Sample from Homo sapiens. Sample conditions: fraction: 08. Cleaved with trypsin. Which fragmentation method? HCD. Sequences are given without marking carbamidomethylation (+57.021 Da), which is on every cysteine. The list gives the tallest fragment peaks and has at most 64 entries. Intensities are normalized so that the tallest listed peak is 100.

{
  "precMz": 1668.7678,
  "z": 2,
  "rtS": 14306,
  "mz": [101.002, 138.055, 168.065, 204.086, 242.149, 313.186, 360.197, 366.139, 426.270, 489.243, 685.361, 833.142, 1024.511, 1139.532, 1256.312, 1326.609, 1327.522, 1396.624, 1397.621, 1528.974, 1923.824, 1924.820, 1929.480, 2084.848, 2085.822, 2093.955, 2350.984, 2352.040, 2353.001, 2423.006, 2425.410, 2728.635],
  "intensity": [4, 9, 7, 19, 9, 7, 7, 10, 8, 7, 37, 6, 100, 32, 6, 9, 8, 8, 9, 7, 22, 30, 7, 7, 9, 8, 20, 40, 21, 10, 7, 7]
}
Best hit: ALGALVDNCAPGLCPDWEAWDPNQPVENAR with an M+1 precursor
How sure: strong, 85%
Other possibilities: none in contention
PTMs: only the fixed ones; Molecular formula: C144H215N41O47S2; Protein: Filamin-C (FLNC, Q14315); Taxon: Homo sapiens; Precursor neutral mass: 3335.521 Da (M+1 peak); Residues whose order the peaks leave open: A1-G3, V6-D21, P22-Q24, P25-V26, N28-R30
Assigned peaks:
m/z 242.15: b3
m/z 313.19: b4
m/z 360.20: y3
m/z 426.27: b5
m/z 489.24: y4
m/z 685.36: y6
m/z 1024.51: y9